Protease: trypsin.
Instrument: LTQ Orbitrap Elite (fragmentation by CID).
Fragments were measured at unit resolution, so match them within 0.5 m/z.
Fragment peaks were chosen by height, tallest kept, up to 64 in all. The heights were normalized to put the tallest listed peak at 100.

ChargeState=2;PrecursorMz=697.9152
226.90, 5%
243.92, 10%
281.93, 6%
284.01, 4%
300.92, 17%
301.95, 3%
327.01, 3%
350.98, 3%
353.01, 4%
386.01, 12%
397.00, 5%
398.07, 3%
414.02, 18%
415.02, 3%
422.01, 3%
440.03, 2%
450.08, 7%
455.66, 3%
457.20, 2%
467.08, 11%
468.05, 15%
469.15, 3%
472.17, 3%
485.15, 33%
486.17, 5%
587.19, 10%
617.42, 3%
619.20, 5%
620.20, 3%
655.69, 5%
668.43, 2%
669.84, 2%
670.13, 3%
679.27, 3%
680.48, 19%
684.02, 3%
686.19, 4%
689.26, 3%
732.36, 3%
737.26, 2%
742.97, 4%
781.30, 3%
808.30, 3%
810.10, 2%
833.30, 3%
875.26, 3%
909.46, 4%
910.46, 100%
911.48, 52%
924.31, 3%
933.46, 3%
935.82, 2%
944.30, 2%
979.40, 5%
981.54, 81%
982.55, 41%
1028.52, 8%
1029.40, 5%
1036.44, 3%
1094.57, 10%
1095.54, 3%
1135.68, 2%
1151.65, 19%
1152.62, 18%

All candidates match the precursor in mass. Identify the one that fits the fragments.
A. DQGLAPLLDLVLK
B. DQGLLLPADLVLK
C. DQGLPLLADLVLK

Answer A: DQGLAPLLDLVLK. Counting the matched b and y ions gives 15 for A, 12 for B and 13 for C.

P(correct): 99%
Marked peaks: y4 = 472.17, y5 = 587.19, y8 = 910.46, y8++ = 455.66, y9 = 981.54, y10 = 1094.57, y11 = 1151.65, b2 = 243.92, b3 = 300.92, b4 = 414.02, b5 = 485.15, b8 = 808.30, b10 = 1036.44, b2-NH3 = 226.90, b3-NH3 = 284.01, b4-NH3 = 397.00, b5-H2O = 467.08, b5-NH3 = 468.05, a4 = 386.01, a5 = 457.20, b4 13C = 415.02, b5-NH3 13C = 469.15, b5 13C = 486.17, y8 13C = 911.48, y9 13C = 982.55, y10 13C = 1095.54